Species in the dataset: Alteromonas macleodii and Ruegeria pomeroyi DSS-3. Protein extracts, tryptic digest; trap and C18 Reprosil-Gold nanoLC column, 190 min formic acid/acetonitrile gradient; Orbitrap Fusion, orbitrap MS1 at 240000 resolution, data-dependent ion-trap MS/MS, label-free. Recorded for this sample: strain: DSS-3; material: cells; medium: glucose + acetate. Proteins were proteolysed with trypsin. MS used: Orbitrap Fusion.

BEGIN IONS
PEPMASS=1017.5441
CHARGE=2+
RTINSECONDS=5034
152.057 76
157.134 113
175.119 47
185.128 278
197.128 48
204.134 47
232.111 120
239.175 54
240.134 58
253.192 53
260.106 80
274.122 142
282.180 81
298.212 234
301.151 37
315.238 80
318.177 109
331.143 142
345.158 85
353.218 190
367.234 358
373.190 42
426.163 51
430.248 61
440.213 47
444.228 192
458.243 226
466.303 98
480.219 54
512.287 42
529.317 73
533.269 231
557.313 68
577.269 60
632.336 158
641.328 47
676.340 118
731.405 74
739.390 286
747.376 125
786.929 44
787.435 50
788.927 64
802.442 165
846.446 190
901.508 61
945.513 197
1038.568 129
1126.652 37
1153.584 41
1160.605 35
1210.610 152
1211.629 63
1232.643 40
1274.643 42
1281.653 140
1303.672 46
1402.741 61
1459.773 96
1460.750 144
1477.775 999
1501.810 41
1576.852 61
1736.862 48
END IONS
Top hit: ALIC[Carbamidomethyl]VPVAGDHVAVVSQNGK
ID confidence: very high
Backbone bonds with an ion: 14 of 19 | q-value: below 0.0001 | Taxon: Ruegeria pomeroyi | Observed mass: 2033.074 Da
Ions assigned:
157.13	a(2)+
185.13	b(2)+
197.13	internal VP
204.13	y(2)+
232.11	internal C[Carbamidomethyl]V-CO
260.11	internal C[Carbamidomethyl]V
274.12	internal IC[Carbamidomethyl]
298.21	b(3)+
301.15	y(3)-NH3+
318.18	y(3)+
367.23	internal VPVA
373.19	internal IC[Carbamidomethyl]V
430.25	a(4)+
440.21	internal PVAGD
458.24	b(4)+
529.32	a(5)+
533.27	y(5)+
557.31	b(5)+
577.27	internal PVAGDH
632.34	y(6)+
641.33	y(13)++
731.41	y(7)+
739.39	y(15)++
788.93	y(16)++
802.44	y(8)+
901.51	y(9)+
1038.57	y(10)+
1210.61	y(12)+
1232.64	b(12)+
1281.65	y(13)+
1303.67	b(13)+
1402.74	b(14)+
1459.77	y(15)-H2O+
1460.75	y(15)-NH3+
1477.78	y(15)+
1501.81	b(15)+
1576.85	y(16)+
1736.86	y(17)+